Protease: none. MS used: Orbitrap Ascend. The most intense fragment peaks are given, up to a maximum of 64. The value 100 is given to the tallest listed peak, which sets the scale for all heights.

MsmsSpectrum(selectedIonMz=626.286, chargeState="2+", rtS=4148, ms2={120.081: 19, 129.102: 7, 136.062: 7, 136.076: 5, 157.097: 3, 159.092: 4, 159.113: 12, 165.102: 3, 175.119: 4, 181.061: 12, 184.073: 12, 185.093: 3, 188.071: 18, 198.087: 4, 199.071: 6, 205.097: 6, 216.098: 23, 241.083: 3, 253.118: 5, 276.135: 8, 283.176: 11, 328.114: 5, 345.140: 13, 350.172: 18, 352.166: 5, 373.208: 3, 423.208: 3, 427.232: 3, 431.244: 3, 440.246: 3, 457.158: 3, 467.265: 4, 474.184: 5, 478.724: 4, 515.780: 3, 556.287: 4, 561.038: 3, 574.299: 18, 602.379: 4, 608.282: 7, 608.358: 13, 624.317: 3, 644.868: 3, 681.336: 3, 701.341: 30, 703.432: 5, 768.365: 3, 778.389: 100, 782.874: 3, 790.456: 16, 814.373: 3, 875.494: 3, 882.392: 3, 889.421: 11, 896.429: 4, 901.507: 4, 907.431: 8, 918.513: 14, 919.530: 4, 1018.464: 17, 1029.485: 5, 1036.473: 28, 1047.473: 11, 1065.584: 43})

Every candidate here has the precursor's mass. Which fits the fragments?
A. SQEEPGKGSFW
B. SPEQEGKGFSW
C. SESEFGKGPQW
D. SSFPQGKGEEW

A

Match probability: 99%
Fragment assignments: 778.389 [y7], 1036.473 [y9], 216.098 [b2], 120.081 [F immonium], 574.299 [PGKGSF internal], 1018.464 [y9-H2O], 345.140 [b3], 1047.473 [b10], 889.421 [y8-H2O], 283.176 [PGK internal], 907.431 [y8], 205.097 [y1], 199.071 [b2-NH3], 352.166 [y2], 328.114 [b3-NH3], 474.184 [b4], 198.087 [b2-H2O], 159.092 [W immonium], 882.392 [b9-H2O], 427.232 [PGKGS internal], 681.336 [y6], 624.317 [y5], 457.158 [b4-NH3]